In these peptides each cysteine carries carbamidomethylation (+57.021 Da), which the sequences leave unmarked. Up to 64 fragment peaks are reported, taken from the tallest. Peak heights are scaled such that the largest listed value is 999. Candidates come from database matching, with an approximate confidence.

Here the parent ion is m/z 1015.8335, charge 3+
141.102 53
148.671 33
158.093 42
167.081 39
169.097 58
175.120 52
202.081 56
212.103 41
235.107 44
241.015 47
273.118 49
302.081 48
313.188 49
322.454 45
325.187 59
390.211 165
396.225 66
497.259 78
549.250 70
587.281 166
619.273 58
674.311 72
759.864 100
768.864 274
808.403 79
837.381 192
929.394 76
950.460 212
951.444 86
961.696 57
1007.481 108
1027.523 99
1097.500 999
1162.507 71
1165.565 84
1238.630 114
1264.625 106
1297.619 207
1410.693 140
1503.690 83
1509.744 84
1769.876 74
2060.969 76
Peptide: RETAESYLGGTVSNAVITVPAYFNDSQR - very high, 99%
PTMs: none
Elemental formula: C132H205N37O46
From protein: Heat shock 70 kDa protein (MMYC01_202034, A0A175WDC7)
Precursor neutral mass: 3044.479 Da
Peak identities:
  175.12 y(1)
  390.21 y(3)
  619.27 y(5)
  929.39 y(7)
  1097.50 y(9)
  549.25 y(9) 2+
  1297.62 y(11)
  1410.69 y(12)
  1509.74 y(13)
  587.28 b(5)
  674.31 b(6)
  837.38 b(7)
  950.46 b(8)
  1007.48 b(9)
  1165.57 b(11)
  1264.63 b(12)
  768.86 b(15) 2+
  158.09 y(1)-NH3
  759.86 b(15)-H2O 2+
  141.10 int. PA-CO
  169.10 int. PA
  202.08 int. SN
  235.11 int. AY
  273.12 int. SNA

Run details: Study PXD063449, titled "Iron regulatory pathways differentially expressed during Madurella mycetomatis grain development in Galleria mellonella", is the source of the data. Source species: Madurella mycetomatis. The sample: strain: MM55; material: mycelia; treatment: iron limitation; time: 7 days; medium: iron-deplete yeast nitrogen base with glucose and glutamine, pH 6.5; extract: SDS lysate, FASP tryptic digest. Digestion enzyme: trypsin. Precursors were fragmented using HCD; instrument: Q Exactive.